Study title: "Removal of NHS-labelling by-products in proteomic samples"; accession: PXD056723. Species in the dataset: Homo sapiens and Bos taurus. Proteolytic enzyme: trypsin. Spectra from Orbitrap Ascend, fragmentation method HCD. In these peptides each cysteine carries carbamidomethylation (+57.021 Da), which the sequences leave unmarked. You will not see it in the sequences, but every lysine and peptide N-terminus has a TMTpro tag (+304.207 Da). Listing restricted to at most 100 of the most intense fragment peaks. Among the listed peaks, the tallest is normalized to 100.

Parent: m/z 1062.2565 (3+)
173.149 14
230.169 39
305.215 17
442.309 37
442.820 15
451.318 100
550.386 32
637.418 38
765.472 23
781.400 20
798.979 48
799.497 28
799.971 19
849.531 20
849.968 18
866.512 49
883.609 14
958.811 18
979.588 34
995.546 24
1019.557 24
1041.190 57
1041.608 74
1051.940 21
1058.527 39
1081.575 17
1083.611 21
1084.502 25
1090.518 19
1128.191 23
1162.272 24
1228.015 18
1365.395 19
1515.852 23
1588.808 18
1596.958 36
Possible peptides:
1. M(ox)TLDTLSIYETPSMGLLDKK 90%
PTMs: oxidation on M1
Chemical formula: C123[13C]21H241N25[15N]6O43S2
Monoisotopic mass: 3183.7593 Da
Cleavages seen: 5 of 19
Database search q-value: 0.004
Observed mass: 3183.748 Da
Order not shown by the fragments: M1-D4, T5-L6, S7-T11, P12-D18
Labelled peaks:
- 305.215: cleaved tag
- 442.309: y2 2+
- 451.318: y1
- 781.400: b4
- 798.979: y9 2+
- 883.609: y2
- 995.546: b6
- 1588.808: b11
- 1596.958: y9